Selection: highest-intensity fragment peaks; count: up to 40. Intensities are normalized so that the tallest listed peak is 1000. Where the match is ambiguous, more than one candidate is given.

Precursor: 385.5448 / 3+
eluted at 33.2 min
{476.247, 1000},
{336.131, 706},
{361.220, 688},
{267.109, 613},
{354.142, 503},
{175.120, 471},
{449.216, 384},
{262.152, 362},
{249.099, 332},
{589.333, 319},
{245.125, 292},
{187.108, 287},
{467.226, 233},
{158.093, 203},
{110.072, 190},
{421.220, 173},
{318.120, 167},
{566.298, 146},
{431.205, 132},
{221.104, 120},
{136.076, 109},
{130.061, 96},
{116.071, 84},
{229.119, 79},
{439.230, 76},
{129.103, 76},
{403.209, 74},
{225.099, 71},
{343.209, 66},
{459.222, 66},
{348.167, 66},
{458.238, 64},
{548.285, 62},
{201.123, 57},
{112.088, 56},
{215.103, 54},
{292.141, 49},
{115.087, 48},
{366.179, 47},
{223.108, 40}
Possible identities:
#1 EHSIVLDVSR: 99%
Modifications: none
Theoretical neutral mass: 1153.6091 Da
Mass error: +3.0 ppm
Protein: Anti-sigma factor antagonist (HMPREF9195_01704, A0AA87NPH5)
Protein positions: 41-50
Measured neutral mass: 1153.613 Da
Residues the ladder does not order: E1-H2
Fragment assignments:
  110.07 imm(H)
  112.09 imm(R-NH3)
  158.09 y1-NH3
  175.12 y1
  187.11 internal-VS
  201.12 internal-SI
  215.10 internal-DV
  225.10 internal-HS
  229.12 internal-LD
  245.13 y2-NH3
  249.10 b2-H2O
  262.15 y2
  267.11 b2
  336.13 b3-H2O
  343.21 y3-H2O
  354.14 b3
  361.22 y3
  439.23 a4
  449.22 b4-H2O
  458.24 y4-H2O
  459.22 y4-NH3
  467.23 b4
  476.25 y4
  548.29 b5-H2O
  566.30 b5
  589.33 y5

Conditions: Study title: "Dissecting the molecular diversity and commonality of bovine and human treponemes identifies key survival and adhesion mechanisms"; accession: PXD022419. Proteolysis was carried out with trypsin. Note that the instrument was Q Exactive.